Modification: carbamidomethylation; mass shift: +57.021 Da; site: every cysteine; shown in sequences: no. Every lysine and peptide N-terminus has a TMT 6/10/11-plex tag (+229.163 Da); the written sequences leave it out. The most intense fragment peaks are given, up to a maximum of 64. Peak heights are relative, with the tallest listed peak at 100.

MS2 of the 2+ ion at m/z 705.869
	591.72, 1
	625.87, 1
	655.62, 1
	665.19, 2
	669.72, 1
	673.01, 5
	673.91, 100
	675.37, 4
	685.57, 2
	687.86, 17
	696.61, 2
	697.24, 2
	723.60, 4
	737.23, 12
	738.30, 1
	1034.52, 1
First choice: none found
Precursor neutral mass: 1409.723 Da

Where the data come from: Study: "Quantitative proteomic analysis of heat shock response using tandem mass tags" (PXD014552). Sampled organism(s): Saccharomyces cerevisiae. Recorded for this sample: run type: fraction series; method: TMT 2-plex, multinotch SPS-MS3, Orbitrap Fusion; fraction: fraction 17. Fragments were measured at unit resolution, so match them within 0.5 m/z.